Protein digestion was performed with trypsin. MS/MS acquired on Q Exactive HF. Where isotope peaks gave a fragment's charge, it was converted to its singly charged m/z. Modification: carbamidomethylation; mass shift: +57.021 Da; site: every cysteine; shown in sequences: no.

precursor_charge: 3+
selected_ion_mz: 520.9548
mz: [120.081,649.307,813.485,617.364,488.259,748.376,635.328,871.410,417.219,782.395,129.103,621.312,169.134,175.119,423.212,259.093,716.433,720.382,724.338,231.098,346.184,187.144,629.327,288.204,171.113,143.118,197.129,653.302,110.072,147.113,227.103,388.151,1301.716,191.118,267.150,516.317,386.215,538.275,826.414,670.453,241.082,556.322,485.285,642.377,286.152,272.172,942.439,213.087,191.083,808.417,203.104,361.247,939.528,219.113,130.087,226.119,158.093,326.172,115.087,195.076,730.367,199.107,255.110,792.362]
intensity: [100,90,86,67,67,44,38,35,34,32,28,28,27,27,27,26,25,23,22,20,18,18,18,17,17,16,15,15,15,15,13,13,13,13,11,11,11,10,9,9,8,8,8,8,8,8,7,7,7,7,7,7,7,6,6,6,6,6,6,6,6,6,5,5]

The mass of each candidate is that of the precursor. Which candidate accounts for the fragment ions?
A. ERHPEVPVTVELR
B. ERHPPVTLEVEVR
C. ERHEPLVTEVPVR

Option A. b and y ions matched: 10 for A, 3 for B and 4 for C.

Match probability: 0.99
Peaks accounted for:
| m/z | ion |
|---|---|
| 175.119 | y1 |
| 288.204 | y2 |
| 516.317 | y4 |
| 617.364 | y5 |
| 716.433 | y6 |
| 813.485 | y7 |
| 286.152 | b2 |
| 423.212 | b3 |
| 649.307 | b5 |
| 748.376 | b6 |
| 158.093 | y1-NH3 |
| 203.104 | b3-H2O^2+ |
| 730.367 | b6-H2O |
| 621.312 | a5 |
| 720.382 | a6 |
| 326.172 | int PEV |
| 110.072 | imm(H) |